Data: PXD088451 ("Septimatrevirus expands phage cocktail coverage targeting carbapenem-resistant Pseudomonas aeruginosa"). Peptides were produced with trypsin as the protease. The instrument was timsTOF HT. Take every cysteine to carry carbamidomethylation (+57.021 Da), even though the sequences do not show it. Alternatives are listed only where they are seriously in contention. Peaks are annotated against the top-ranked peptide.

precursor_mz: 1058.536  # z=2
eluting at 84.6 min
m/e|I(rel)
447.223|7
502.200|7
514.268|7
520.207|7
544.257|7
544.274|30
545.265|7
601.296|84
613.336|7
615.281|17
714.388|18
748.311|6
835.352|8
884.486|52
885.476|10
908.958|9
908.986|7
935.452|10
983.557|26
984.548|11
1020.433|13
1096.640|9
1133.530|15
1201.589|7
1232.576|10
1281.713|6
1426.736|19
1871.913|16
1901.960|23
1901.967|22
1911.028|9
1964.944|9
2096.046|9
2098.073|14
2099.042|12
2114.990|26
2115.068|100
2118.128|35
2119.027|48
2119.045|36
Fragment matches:
447.223 y5
502.200 b5-18
520.207 b5
544.274 y6
601.296 y7
615.281 b6-18
714.388 y8
748.311 b7
835.352 b8
884.486 y10
983.557 y11
1020.433 b10
1096.640 y12
1133.530 b11
1232.576 b12
1281.713 y14
1901.967 y20
ID: DVSMSIDSGQIVGLLGPN[+0.9840]GAGK
Estimated probability: 0.90
Theoretical neutral mass: 2115.0518 Da
Matched intensity: 44%
Bonds covered: 11 of 21
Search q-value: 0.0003